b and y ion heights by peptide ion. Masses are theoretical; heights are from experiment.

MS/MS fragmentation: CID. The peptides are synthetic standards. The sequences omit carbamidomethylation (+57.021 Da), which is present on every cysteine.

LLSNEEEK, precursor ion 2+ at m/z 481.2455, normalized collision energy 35
147.113,1 y1;
227.175,21 b2;
276.155,3 y2;
314.207,2 b3;
368.161,1 y6^2;
405.198,1 y3;
424.703,2 y7^2;
428.250,1 b4;
534.241,1 y4;
557.293,1 b5;
648.284,4 y5;
686.336,2 b6;
735.316,100 y6;
815.378,1 b7;
848.400,5 y7

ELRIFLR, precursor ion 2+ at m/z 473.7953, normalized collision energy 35
175.119,6 y1;
243.134,1 b2;
274.681,1 y4^2;
288.203,3 y2;
330.197,1 b5^2;
352.732,1 y5^2;
386.739,1 b6^2;
399.235,2 b3;
409.274,100 y6^2;
435.271,11 y3;
512.319,1 b4;
548.355,8 y4;
659.388,3 b5;
704.457,1 y5;
772.472,11 b6;
817.541,1 y6

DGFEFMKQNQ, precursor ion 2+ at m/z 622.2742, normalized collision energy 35
261.119,13 y2;
320.124,28 b3;
389.178,15 y3;
398.195,2 y6^2;
428.189,2 b7^2;
449.167,41 b4;
462.716,4 y7^2;
492.218,3 b8^2;
517.273,92 y4;
536.250,19 y8^2;
549.240,43 b9^2;
564.761,14 y9^2;
596.235,61 b5;
648.313,78 y5;
727.276,79 b6;
795.382,94 y6;
855.371,14 b7;
924.424,44 y7;
983.429,49 b8;
1097.472,100 b9;
1128.514,1 y9

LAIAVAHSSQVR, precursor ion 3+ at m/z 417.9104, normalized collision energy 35
175.119,1 y1;
185.128,13 b2;
245.143,1 y4^2;
274.187,1 y2;
288.659,1 y5^2;
298.213,3 b3;
338.711,1 b7^2;
369.250,2 b4;
382.227,1 b8^2;
392.707,2 y7^2;
402.246,1 y3;
442.241,6 y8^2;
477.759,25 y9^2;
489.278,1 y4;
489.772,1 b10^2;
534.301,100 y10^2;
539.306,1 b11^2;
539.355,1 b6;
569.820,12 y11^2;
576.310,1 y5;
676.414,1 b7;
713.369,1 y6;
763.446,1 b8;
784.406,1 y7;
883.474,1 y8;
954.512,1 y9

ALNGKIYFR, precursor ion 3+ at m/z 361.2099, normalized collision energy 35
161.597,1 y2^2;
175.119,1 y1;
185.128,8 b2;
243.129,1 y3^2;
299.171,2 b3;
299.190,2 b6^2;
299.671,2 y4^2;
322.187,1 y2;
356.193,1 b4;
363.719,1 y5^2;
380.721,1 b7^2;
392.229,5 y6^2;
449.251,100 y7^2;
484.288,1 b5;
485.251,2 y3;
505.793,6 y8^2;
597.372,1 b6;
598.335,1 y4;
726.430,1 y5;
760.435,1 b7

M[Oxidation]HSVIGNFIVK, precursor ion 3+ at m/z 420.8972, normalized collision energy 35
143.054,2 b2^2;
147.113,17 y1;
180.136,1 y3^2;
236.105,3 b4^2;
246.181,13 y2;
253.670,2 y4^2;
285.102,3 b2;
292.647,34 b5^2;
310.692,43 y5^2;
321.157,23 b6^2;
339.203,29 y6^2;
359.265,16 y3;
372.134,3 b3;
378.179,12 b7^2;
395.745,54 y7^2;
445.279,2 y8^2;
451.713,19 b8^2;
471.202,85 b4;
506.334,14 y4;
508.255,31 b9^2;
557.324,26 y10^2;
557.789,26 b10^2;
584.286,20 b5;
620.377,41 y5;
641.308,5 b6;
677.398,100 y6;
755.350,2 b7;
790.482,4 y7;
902.419,1 b8;
1015.503,1 b9

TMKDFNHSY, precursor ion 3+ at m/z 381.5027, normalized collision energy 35
181.099,1 b3^2;
182.081,9 y1;
203.590,1 y3^2;
233.095,8 b2;
238.612,2 b4^2;
269.113,8 y2;
312.147,2 b5^2;
334.145,3 y5^2;
361.190,78 b3;
391.659,1 y6^2;
406.172,2 y3;
437.697,7 b7^2;
455.706,75 y7^2;
476.217,1 b4;
481.213,14 b8^2;
520.215,6 y4;
521.227,100 y8^2;
623.286,1 b5;
667.283,1 y5;
737.329,1 b6;
782.310,4 y6;
874.388,1 b7;
910.405,1 y7